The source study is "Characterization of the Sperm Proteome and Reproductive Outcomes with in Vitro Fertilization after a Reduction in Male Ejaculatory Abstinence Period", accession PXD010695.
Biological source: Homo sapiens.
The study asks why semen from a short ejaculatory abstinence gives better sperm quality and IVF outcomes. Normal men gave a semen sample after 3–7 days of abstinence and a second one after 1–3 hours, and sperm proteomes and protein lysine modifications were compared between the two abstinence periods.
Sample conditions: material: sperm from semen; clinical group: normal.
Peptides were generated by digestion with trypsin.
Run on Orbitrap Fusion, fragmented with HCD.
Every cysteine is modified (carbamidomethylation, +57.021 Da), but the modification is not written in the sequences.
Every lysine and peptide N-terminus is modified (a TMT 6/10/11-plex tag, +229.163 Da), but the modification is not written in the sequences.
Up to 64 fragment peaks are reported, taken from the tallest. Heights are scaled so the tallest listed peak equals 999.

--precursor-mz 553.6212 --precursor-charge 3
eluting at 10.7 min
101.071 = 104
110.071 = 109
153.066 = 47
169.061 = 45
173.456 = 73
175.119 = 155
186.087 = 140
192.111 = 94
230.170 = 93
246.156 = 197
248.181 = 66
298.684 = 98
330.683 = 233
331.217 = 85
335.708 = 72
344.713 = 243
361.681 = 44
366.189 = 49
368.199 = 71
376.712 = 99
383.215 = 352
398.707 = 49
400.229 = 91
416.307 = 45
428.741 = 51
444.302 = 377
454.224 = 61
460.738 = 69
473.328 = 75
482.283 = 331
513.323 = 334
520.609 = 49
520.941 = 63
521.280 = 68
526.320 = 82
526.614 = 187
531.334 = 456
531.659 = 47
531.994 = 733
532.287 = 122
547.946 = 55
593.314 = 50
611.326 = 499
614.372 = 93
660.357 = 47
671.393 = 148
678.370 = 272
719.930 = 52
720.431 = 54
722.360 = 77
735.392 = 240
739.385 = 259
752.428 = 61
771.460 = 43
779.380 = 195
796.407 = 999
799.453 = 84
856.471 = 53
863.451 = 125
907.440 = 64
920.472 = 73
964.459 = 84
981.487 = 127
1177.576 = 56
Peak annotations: 175.119: y1 +R; 246.156: y2 +A; 383.215: y3 +H; 192.111: y3^2; 482.283: y4 +V; 611.326: y5 +E; 739.385: y6 +Q; 796.407: y7 +G; 398.707: y7^2; 981.487: y9 +GQ; 331.217: b1 +T; 444.302: b2 +I; 531.334: b3 +S; 678.370: b4 +M(ox); 735.392: b5 +G; 863.451: b6 +Q; 920.472: b7 +G; 1177.576: b9 +QE; 366.189: y3-NH3; 593.314: y5-H2O; 722.360: y6-NH3; 361.681: y6-NH3^2; 779.380: y7-NH3; 907.440: y8-NH3; 454.224: y8-NH3^2; 964.459: y9-NH3; 513.323: b3-H2O; 614.372: b4-CH4SO; 660.357: b4-H2O; 671.393: b5-CH4SO; 799.453: b6-CH4SO; 856.471: b7-CH4SO; 416.307: a2; 532.287: precursor-CH4SO^3; 547.946: precursor-NH3^3; 186.087: GQ internal; 101.071: Imm-Q; 110.071: Imm-H; 230.170: cleaved tag
What it could be: {"TISM(ox)GQGQEVHAR": "99%"}
Formula: C65[13C]4H116N21[15N]O23S | Calculated monoisotopic mass: 1657.8409 Da | Intensity explained: 71% | Backbone bonds with an ion: 12 of 12 | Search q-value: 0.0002 | Species: Homo sapiens | Precursor neutral mass: 1657.842 Da | Residues whose order the peaks leave open: none